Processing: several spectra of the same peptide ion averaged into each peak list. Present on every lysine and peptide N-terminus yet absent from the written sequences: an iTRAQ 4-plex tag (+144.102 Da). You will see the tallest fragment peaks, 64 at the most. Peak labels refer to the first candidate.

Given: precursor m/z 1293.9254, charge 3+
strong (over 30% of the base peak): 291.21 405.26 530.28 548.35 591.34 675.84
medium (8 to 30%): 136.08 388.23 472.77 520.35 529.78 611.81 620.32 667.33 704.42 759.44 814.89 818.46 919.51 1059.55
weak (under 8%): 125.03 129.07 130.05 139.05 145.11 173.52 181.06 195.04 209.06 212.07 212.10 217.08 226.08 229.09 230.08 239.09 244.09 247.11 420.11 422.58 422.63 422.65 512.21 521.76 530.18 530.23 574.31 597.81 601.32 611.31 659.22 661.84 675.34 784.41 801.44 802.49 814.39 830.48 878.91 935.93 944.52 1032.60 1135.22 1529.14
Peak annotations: 291.21 (y1 +K) | 405.26 (y2 +N) | 591.34 (y3 +W) | 704.42 (y4 +I) | 818.46 (y5 +N) | 919.51 (y6 +T) | 1032.60 (y7 +L) | 574.31 (y8^2 +D) | 548.35 (b2 +MK) | 759.44 (b4 +PN) | 830.48 (b5 +A) | 944.52 (b6 +N) | 472.77 (b6^2) | 1059.55 (b7 +D) | 530.28 (b7^2) | 611.81 (b8^2 +Y) | 675.84 (b9^2 +Q) | 814.39 (b11^2 +YN) | 878.91 (b12^2 +E) | 935.93 (b13^2 +N) | 388.23 (y2-NH3) | 801.44 (y5-NH3) | 521.76 (b7-NH3^2) | 667.33 (b9-NH3^2) | 520.35 (a2) | 802.49 (a5) | 212.10 (int PN) | 217.08 (int DT) | 226.08 (int NE-H2O) | 230.08 (int ND) | 244.09 (int NE) | 512.21 (int PNAND) | 136.08 (Imm-Y) | 145.11 (intact tag) | 814.89 (b11^2 M+1)
Leading candidate: MKPNANDYQYNENDADTDSEEDLTNIWNK
ID confidence: 99%
Chemical formula: C156[13C]9H247N42[15N]3O61S
Backbone bonds with an ion: 18 of 28
Order not shown by the fragments: M1-K2, P3-N4, Y10-N11, D14-E21

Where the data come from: The sample originates from Plasmodium falciparum. Fragmentation = HCD.